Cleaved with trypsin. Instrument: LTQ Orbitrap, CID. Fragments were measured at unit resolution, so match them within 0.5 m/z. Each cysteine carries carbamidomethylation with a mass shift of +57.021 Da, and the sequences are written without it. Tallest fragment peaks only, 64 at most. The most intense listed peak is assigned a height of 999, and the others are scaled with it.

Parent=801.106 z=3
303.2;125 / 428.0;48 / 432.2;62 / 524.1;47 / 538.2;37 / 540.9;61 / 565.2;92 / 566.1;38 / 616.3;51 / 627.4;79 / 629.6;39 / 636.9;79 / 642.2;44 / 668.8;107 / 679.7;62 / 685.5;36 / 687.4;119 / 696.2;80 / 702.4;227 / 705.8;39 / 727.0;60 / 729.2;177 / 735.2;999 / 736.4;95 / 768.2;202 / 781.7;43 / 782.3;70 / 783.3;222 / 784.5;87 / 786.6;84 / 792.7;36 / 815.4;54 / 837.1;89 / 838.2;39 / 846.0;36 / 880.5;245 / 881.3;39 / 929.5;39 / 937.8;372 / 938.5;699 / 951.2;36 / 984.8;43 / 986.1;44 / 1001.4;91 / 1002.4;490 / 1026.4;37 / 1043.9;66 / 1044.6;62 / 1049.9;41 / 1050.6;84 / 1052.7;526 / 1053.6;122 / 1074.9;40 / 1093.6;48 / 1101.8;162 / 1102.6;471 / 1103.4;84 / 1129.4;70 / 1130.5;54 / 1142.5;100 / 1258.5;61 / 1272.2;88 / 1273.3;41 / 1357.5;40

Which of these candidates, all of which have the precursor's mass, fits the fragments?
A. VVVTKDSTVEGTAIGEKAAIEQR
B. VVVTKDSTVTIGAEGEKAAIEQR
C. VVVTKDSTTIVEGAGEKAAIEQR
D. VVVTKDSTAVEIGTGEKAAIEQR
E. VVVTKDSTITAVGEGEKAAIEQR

VVVTKDSTTIVEGAGEKAAIEQR (C). Match counts for b and y ions: 18 for A, 22 for B, 26 for C, 22 for D and 22 for E.

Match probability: 0.99
Identified fragments: 303.2 [y2], 432.2 [y3], 565.2 [y11²⁺], 616.3 [y5], 636.9 [b12²⁺], 642.2 [b6], 687.4 [y6], 702.4 [y20³⁺], 729.2 [b7 or b15²⁺], 735.2 [y21³⁺], 768.2 [y22³⁺], 786.6 [y15²⁺], 815.4 [y7], 837.1 [y16²⁺], 880.5 [y17²⁺], 937.8 [y18²⁺], 1001.4 [y9], 1002.4 [y19²⁺], 1026.4 [b10-H2O], 1044.6 [b10], 1050.6 [b21²⁺], 1052.7 [y20²⁺], 1102.6 [y21²⁺], 1129.4 [y11], 1130.5 [y11 iso1], 1142.5 [y22-H2O²⁺], 1258.5 [y12], 1357.5 [y13]